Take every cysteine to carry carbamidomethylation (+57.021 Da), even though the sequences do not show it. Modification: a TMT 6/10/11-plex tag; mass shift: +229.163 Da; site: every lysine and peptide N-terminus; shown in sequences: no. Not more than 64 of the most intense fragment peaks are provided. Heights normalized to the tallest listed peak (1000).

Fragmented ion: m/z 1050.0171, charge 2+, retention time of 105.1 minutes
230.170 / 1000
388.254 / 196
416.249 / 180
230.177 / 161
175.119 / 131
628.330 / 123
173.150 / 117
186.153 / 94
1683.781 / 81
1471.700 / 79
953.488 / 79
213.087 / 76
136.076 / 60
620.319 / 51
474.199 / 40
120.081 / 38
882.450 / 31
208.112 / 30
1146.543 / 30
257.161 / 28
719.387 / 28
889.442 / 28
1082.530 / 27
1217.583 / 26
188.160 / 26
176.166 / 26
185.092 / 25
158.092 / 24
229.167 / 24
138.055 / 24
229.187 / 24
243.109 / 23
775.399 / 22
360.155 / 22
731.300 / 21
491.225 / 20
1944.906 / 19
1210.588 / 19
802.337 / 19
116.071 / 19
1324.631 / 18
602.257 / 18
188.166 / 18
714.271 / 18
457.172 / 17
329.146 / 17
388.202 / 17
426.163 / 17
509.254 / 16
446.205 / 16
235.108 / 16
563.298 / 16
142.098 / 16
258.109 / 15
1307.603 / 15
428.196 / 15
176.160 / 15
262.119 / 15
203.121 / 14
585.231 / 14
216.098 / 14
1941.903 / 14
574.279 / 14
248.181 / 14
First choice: WPDFNQEAYVGGTMVR
Match probability: 99%
Elemental formula: C92[13C]4H140N23[15N]O27S | Calculated mass: 2098.0145 Da | Share of listed intensity explained: 71% | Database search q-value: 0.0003 | Species: Homo sapiens | Neutral mass: 2098.020 Da | Stretches of unproven order: P2-D3, G12-V15
Fragment ions: 175.119 y1 | 563.298 y5 | 620.319 y6 | 719.387 y7 | 882.450 y8 | 953.488 y9 | 1082.530 y10 | 1210.588 y11 | 1324.631 y12 | 1471.700 y13 | 1683.781 y15 | 416.249 b1 | 628.330 b3 | 775.399 b4 | 889.442 b5 | 1146.543 b7 | 1217.583 b8 | 158.092 y1-17 | 257.161 y2-17 | 388.202 y3-17 | 1307.603 y12-17 | 388.254 a1 | 216.098 GGT internal | 329.146 QEA internal | 360.155 PDF internal | 474.199 PDFN internal | 602.257 PDFNQ internal | 731.300 PDFNQE internal | 120.081 immonium F | 136.076 immonium Y | 230.170 cleaved tag

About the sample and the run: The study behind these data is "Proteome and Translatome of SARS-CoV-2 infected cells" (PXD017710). The analysed material came from Homo sapiens. Sample details: run type: fraction series; material: cells; fraction: 5. Digested with trypsin. Fragmentation by HCD; spectra measured on Q Exactive HF.